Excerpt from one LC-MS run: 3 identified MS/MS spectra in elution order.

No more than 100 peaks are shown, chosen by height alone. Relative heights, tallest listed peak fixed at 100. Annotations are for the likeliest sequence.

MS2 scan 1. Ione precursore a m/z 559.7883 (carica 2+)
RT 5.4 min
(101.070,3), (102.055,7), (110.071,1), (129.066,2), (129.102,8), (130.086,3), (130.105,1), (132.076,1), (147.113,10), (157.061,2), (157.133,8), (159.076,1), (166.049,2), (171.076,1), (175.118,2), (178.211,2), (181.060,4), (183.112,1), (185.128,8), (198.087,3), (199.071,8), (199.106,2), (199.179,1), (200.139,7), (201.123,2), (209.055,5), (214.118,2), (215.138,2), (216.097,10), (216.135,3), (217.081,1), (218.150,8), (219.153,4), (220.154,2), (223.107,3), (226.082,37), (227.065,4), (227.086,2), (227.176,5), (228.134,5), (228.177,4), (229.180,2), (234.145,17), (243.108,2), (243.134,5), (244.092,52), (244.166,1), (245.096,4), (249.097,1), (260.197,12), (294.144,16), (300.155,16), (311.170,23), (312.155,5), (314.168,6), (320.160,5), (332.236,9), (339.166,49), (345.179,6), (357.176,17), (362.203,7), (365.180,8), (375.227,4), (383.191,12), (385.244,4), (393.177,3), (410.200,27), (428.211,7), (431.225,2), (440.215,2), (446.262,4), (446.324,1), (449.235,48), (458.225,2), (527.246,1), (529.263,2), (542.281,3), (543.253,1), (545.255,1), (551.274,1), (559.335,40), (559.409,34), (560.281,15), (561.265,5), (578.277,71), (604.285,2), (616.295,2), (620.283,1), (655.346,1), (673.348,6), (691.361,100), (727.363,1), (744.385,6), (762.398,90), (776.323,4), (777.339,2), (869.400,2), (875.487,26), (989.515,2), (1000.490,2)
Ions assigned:
147.113: y1 +K
234.145: y2 +S
362.203: y3 +Q
449.235: y4 +S
578.277: y5 +E
691.361: y6 +I
762.398: y7 +A
875.487: y8 +L
244.092: b2 +EN
357.176: b3 +L
428.211: b4 +A
129.102: y1-18
130.086: y1-17
216.135: y2-18
345.179: y3-17
431.225: y4-18
673.348: y6-18
744.385: y7-18
226.082: b2-18
227.065: b2-17
339.166: b3-18
410.200: b4-18
102.055: a1
216.097: a2
551.274: p-17(2+)
157.133: int(LA-28)
185.128: int(LA)
199.071: int(ES-18)
200.139: int(NL-28)
215.138: int(IE-28)
217.081: int(ES)
228.134: int(NL)
243.134: int(IE)
314.168: int(AIE)
458.225: int(IESQ)
101.070: Imm-Q
130.105: y1-18 13C
227.086: b2-18 13C
245.096: b2 13C
Putative peptide: ENLAIESQSK
Assignment confidence: 99%
Mods: none
Theoretical neutral mass: 1117.5615 Da
Residues whose order the peaks leave open: E1-N2

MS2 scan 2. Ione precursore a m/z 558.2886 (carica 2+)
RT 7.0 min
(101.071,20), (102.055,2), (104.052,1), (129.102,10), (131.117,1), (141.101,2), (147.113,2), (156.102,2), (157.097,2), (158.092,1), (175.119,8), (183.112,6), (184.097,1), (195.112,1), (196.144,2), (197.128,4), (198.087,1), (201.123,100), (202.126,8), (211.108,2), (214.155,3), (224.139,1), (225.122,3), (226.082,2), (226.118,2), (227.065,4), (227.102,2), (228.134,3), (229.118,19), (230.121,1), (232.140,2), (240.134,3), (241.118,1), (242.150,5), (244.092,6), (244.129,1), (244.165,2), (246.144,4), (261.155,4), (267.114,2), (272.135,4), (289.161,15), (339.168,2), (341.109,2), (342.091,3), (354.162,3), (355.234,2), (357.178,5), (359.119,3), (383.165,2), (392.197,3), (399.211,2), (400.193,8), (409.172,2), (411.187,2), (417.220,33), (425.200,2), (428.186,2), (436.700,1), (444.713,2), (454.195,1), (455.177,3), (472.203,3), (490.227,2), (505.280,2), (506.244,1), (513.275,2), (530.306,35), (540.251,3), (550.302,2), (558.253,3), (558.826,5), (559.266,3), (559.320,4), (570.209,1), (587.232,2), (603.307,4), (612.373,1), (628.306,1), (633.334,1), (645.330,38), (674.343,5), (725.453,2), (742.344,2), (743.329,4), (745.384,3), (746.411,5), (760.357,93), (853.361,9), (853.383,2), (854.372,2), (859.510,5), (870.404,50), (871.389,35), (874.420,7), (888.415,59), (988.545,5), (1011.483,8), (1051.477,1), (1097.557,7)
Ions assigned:
175.119: y1 +R
232.140: y2 +G
490.227: y4 +EE
603.307: y5 +L
674.343: y6 +A
745.384: y7 +A
874.420: y8 +E
242.150: b2 +QL
513.275: b5 +EAA
158.092: y1-17
224.139: b2-18
225.122: b2-17
354.162: b3-17
425.200: b4-17
101.071: a1
214.155: a2
102.055: Imm-E
Putative peptide: QLEAALEEGR
Assignment confidence: 90%
Mods: none
Theoretical neutral mass: 1114.5619 Da
Residues whose order the peaks leave open: Q1-L2

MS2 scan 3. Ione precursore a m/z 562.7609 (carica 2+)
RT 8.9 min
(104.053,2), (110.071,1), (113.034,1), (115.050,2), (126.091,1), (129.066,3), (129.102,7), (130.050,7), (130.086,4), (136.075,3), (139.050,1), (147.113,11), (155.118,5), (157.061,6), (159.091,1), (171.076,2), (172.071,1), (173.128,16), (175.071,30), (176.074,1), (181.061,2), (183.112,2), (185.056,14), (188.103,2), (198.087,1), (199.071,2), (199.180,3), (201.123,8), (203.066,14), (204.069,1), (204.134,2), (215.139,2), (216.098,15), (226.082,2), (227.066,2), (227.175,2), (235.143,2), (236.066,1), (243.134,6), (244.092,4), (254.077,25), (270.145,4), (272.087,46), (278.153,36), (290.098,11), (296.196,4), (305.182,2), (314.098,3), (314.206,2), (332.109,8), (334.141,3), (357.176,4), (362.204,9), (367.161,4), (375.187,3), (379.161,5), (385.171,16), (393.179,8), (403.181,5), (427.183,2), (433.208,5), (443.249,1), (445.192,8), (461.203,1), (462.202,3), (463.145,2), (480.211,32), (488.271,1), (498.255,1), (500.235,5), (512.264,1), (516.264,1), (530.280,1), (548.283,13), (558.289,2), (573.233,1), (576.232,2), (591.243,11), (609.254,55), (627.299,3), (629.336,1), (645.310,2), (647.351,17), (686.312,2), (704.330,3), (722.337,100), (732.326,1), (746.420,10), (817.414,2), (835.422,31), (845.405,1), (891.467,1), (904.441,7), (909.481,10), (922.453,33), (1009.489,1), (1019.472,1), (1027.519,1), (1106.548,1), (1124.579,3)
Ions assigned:
147.113: y1 +K
278.153: y2 +M
393.179: y3 +D
480.211: y4 +S
609.254: y5 +E
722.337: y6 +L
835.422: y7 +L
922.453: y8 +S
1009.489: y9 +S
203.066: b2 +DS
290.098: b3 +S
403.181: b4 +L
516.264: b5 +L
645.310: b6 +E
129.102: y1-18
130.086: y1-17
462.202: y4-18
591.243: y5-18
704.330: y6-18
817.414: y7-18
904.441: y8-18
185.056: b2-18
272.087: b3-18
385.171: b4-18
498.255: b5-18
627.299: b6-18
175.071: a2
375.187: a4
488.271: a5
173.128: int(SL-28)
183.112: int(SL-18)
199.180: int(LL-28)
201.123: int(SL)
215.139: int(LE-28)
227.175: int(LL)
243.134: int(LE)
296.196: int(SLL-18)
314.098: int(ESD-18)
314.206: int(SLL)
332.109: int(ESD)
443.249: int(SLLE)
445.192: int(LESD)
463.145: int(ESDM)
104.053: Imm-M
176.074: a2 13C
204.069: b2 13C
Putative peptide: DSSLLESDMK
Assignment confidence: 99%
Mods: none
Theoretical neutral mass: 1123.5067 Da
Residues whose order the peaks leave open: none

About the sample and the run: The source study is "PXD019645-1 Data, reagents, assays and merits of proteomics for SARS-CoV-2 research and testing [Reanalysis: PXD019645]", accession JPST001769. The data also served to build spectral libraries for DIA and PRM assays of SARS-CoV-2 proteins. Digested with trypsin. MS/MS acquired on Orbitrap Fusion Lumos.